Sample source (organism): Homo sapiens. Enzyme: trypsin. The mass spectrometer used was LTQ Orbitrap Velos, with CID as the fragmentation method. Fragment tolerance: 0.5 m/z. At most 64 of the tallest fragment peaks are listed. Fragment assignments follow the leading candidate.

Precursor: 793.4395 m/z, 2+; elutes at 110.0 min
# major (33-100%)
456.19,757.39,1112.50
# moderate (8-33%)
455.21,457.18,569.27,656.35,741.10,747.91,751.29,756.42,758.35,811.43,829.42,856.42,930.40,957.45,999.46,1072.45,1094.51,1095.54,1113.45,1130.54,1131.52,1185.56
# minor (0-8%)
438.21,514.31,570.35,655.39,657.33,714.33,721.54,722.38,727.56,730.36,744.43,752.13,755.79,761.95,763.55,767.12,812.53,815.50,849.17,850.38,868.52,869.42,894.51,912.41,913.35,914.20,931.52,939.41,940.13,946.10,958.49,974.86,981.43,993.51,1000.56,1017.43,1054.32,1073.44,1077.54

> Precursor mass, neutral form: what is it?
1584.864 Da, where the mass equals 2 times (m/z − 1.00728).

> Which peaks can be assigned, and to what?
456.19 [y4], 569.27 [y5 +I], 656.35 [y6 +S], 757.39 [y7 +T], 856.42 [y8 +V], 957.45 [y9 +T], 1072.45 [y10 +D], 1185.56 [y11 +L], 514.31 [b5], 730.36 [b7 +DT], 829.42 [b8 +V], 930.40 [b9 +T], 1017.43 [b10 +S], 1130.54 [b11 +I], 438.21 [y4-H2O], 939.41 [y9-H2O], 741.10 [y14-H2O^2], 811.43 [b8-H2O], 912.41 [b9-H2O], 999.46 [b10-H2O], 1112.50 [b11-H2O], 457.18 [y4+i], 570.35 [y5+i], 657.33 [y6+i], 758.35 [y7+i], 812.53 [b8-H2O+i], 913.35 [b9-H2O+i], 931.52 [b9+i], 958.49 [y9+i], 1000.56 [b10-H2O+i], 1073.44 [y10+i], 1113.45 [b11-H2O+i], 1131.52 [b11+i]

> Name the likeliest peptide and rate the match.
SSLLLDTVTSIPSSR(+10.01), near certain, 99%

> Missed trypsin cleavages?
Missed cleavages: none.

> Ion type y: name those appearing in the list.
y4, y5, y6, y7, y8, y9, y10 and y11.